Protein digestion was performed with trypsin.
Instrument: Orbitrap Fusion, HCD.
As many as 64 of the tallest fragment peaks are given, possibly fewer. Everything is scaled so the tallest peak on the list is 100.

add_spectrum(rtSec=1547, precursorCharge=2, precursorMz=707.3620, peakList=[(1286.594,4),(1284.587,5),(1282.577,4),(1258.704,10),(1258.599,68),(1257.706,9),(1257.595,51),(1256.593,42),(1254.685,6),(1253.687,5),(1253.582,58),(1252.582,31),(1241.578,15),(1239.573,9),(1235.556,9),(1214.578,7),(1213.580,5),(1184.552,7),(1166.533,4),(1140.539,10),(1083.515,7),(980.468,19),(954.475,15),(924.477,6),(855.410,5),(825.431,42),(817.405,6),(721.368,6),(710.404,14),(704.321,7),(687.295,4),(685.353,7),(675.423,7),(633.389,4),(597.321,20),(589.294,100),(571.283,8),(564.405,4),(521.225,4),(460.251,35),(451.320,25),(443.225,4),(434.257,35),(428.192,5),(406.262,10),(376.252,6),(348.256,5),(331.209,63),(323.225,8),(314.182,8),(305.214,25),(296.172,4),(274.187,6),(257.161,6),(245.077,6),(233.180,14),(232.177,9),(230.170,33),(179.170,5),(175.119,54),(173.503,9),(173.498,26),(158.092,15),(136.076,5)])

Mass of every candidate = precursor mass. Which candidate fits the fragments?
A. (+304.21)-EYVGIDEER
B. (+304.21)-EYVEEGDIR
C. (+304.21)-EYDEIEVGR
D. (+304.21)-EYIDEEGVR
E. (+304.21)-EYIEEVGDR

D, (+304.21)-EYIDEEGVR.

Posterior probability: 99%
Peak labels:
* 589.294 = y5
* 331.209 = y3
* 175.119 = y1
* 825.431 = b4
* 460.251 = y4
* 434.257 = b1
* 305.214 = intact tag
* 597.321 = b2
* 980.468 = y8
* 954.475 = b5
* 158.092 = y1-NH3
* 710.404 = b3
* 406.262 = a1
* 1140.539 = b7
* 314.182 = y3-NH3
* 571.283 = y5-H2O
* 704.321 = y6
* 1083.515 = b6
* 245.077 = DE internal
* 257.161 = y2-NH3
* 274.187 = y2
* 817.405 = y7
* 136.076 = imm Y
* 521.225 = YIDE internal
* 687.295 = y6-NH3
* 443.225 = y4-NH3